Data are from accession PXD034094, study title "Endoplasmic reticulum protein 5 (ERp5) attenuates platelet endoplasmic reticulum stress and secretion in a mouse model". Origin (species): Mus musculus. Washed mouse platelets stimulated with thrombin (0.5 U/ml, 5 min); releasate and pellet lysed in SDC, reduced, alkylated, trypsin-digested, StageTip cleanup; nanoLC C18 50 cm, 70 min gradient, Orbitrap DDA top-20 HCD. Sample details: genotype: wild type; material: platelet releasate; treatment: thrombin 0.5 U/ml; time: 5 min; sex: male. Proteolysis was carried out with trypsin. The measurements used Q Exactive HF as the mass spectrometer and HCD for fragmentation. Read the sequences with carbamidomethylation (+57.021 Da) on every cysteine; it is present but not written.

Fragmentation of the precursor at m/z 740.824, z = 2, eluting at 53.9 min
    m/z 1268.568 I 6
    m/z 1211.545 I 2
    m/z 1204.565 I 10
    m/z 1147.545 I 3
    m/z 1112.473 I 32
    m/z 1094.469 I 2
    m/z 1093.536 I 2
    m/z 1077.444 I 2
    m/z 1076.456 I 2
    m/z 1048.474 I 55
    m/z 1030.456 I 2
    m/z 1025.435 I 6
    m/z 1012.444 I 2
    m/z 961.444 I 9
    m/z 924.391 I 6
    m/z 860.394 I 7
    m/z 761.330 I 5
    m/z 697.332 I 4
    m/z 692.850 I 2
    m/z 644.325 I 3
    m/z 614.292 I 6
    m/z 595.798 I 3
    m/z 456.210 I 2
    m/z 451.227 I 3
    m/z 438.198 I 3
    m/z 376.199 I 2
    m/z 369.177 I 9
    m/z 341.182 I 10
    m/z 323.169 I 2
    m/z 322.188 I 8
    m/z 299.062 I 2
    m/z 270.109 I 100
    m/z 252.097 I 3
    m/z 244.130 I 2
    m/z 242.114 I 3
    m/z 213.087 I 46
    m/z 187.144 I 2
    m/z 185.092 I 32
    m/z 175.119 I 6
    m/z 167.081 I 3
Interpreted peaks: {"175.12": "y1", "322.19": "y2", "451.23": "y3", "614.29": "y4", "761.33": "y5", "924.39": "y6", "1025.44": "y7", "1112.47": "y8", "1211.55": "y9", "1268.57": "y10", "213.09": "b2", "270.11": "b3", "369.18": "b4", "456.21": "b5", "697.33": "y5-CH4SO", "860.39": "y6-CH4SO", "961.44": "y7-CH4SO", "1048.47": "y8-CH4SO", "1094.47": "y8-H2O", "1147.55": "y9-CH4SO", "1204.57": "y10-CH4SO", "252.10": "b3-H2O", "438.20": "b5-H2O", "185.09": "a2", "242.11": "a3", "341.18": "a4", "244.13": "int GVS"}
Interpretation: (+26)-DAGVSTYM(ox)YEFR [probable]
Modified residues: an acetaldehyde adduct on the N-terminus and oxidation on M8
Backbone bonds with an ion: 10 of 11
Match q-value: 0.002
Neutral mass: 1479.633 Da